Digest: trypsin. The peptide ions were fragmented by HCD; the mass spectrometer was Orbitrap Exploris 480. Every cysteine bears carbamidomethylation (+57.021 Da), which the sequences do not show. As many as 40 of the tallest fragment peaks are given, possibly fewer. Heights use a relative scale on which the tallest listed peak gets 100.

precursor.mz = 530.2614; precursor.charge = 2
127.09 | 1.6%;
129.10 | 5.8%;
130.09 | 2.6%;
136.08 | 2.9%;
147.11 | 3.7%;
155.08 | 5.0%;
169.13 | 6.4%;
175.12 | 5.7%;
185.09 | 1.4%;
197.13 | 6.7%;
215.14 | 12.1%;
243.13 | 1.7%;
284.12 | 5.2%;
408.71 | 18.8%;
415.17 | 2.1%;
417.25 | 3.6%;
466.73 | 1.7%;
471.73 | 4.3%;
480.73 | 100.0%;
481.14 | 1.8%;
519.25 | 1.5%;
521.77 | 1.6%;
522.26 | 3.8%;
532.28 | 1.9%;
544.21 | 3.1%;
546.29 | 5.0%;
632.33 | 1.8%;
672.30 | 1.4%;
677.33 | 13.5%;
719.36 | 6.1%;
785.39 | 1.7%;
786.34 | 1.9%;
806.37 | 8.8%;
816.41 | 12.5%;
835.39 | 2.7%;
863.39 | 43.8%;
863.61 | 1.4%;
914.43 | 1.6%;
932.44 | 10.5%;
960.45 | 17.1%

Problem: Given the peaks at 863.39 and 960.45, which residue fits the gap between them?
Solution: A residue mass of 97.05, that of proline (P), matches the observed gap of 97.06.

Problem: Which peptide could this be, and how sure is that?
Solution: VPGEMEIER 0.99

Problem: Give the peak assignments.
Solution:
175.12,y1
417.25,y3
546.29,y4
677.33,y5
806.37,y6
863.39,y7
960.45,y8
480.73,y8(2+)
197.13,b2
169.13,a2
127.09,PG-28 internal
155.08,PG internal
215.14,EI-28 internal
243.13,EI internal
284.12,PGE internal
415.17,PGEM internal
544.21,PGEME internal

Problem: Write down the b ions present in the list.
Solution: b2.

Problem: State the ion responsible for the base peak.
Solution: m/z 480.73: y8(2+), the last 8 residues (PGEMEIER), charge 2+.

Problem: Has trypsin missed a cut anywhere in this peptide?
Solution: No missed cleavages.

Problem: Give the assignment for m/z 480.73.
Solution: What appears at m/z 480.73 is y8(2+), namely the last 8 residues (PGEMEIER), charge 2+.